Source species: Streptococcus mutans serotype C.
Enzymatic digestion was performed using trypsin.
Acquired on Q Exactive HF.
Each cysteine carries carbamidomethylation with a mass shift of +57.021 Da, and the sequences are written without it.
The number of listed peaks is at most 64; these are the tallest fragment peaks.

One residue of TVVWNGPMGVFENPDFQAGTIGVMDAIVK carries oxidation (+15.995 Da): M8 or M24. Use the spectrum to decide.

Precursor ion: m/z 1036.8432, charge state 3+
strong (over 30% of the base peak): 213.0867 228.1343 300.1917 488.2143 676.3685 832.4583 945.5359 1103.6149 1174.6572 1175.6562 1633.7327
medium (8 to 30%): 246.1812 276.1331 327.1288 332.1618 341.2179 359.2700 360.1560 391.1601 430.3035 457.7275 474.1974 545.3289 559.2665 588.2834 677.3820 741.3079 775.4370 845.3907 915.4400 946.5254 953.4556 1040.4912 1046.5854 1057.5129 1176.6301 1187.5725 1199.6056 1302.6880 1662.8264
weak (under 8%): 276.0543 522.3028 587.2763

y8+ at 832.4583, y11+ at 1103.6149 and y12+ at 1174.6572 can be explained by M8 but not by M24. Result: site M8, TVVWNGPM(ox)GVFENPDFQAGTIGVMDAIVK.

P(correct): 0.99
Fragment assignments: 213.0867 (int(PD)), 246.1812 (y2+), 276.1331 (int(FQ)), 300.1917 (b3+), 327.1288 (int(NPD)), 359.2700 (y3+), 360.1560 (int(PDF)), 391.1601 (int(FEN)), 430.3035 (y4+), 474.1974 (int(NPDF)), 488.2143 (int(FENP)), 545.3289 (y5+), 676.3685 (y6+), 775.4370 (y7+), 832.4583 (y8+), 945.5359 (y9+), 1040.4912 (b10-NH3+), 1046.5854 (y10+), 1057.5129 (b10+), 1103.6149 (y11+), 1174.6572 (y12+), 1175.6562 (y12+ 13C)